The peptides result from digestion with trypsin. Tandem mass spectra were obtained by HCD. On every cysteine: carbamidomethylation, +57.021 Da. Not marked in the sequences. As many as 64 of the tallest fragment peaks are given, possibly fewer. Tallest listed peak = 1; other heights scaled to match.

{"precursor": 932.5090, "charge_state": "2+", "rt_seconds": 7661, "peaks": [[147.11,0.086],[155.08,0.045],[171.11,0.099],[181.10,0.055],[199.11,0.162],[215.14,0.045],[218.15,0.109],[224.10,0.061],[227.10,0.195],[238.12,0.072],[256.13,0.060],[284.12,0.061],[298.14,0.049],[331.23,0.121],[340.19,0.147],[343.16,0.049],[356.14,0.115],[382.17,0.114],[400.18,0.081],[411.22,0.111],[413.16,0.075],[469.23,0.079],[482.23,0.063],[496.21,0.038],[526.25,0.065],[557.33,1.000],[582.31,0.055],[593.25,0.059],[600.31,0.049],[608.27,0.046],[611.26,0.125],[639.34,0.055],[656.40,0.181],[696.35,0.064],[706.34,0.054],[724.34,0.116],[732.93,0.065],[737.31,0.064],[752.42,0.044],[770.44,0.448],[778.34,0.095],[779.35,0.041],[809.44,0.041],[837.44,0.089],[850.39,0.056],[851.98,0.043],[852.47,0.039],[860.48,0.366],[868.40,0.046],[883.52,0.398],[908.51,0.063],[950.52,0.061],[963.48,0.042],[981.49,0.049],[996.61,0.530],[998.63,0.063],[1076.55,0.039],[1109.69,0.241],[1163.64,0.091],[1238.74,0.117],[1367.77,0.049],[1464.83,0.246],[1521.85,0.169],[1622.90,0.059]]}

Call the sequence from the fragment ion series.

Since the precursor at m/z 932.5090 has charge 2+, its neutral mass is 1863.003 Da.

y series read C-terminus first; origin at water plus a proton (19.018):
y1 147.11: +128.09 = K
y2 218.15: +71.04 = A
y3 331.23: +113.08 = L/I
y5 557.33: +226.10 = a gap, perhaps E + P
y6 656.40: +99.07 = V
y7 770.44: +114.04 = N
y8 883.52: +113.08 = L/I
y9 996.61: +113.09 = L/I
y10 1109.69: +113.08 = L/I
y11 1238.74: +129.05 = E
y12 1367.77: +129.03 = E
y13 1464.83: +97.06 = P
y14 1521.85: +57.02 = G
y15 1622.90: +101.05 = T
The last y ion falls 241.11 short of MH+, which corresponds to a gap, left open

For the b series, read from the N-terminus and start from a proton (1.007):
b(n) 343.16: +342.15 = a gap, left open
b(n) 400.18: +57.02 = G
b(n) 868.40: +468.22 = a gap, left open
b(n) 981.49: +113.09 = L/I

Together the steps give [241.11]TGPEELLLNV[226.10]LAK, with each open stretch written as its mass. Any L could be I.

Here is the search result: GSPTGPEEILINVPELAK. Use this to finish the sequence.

GSP accounts for the 241.11 gap (calc. 241.106).
PE accounts for the 226.10 gap (calc. 226.095).
Whole peptide: calculated 1862.999 Da, measured 1863.003.

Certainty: 99%
Peaks accounted for:
557.33 y5
996.61 y9
770.44 y7
883.52 y8
860.48 y16++
1464.83 y13
1109.69 y10
227.10 PE internal
656.40 y6
1521.85 y14
199.11 PT internal
340.19 PEL internal
611.26 PTGPEE internal
331.23 y3
1238.74 y11
356.14 PEE internal
382.17 b5-H2O
411.22 PELA internal
218.15 y2
171.11 PT-CO internal
147.11 y1
400.18 b5
469.23 PEEI internal
238.12 PTG-H2O internal
732.93 y13++
737.31 b8-H2O
482.23 PTGPE internal
224.10 b3-H2O
284.12 GPE internal
256.13 PTG internal
1622.90 y15
850.39 b9-H2O
582.31 PEEIL internal
181.10 PT-H2O internal
1367.77 y12
981.49 b10
343.16 b4
608.27 b7-H2O
868.40 b9
155.08 GP internal
963.48 b10-H2O
1076.55 b11-H2O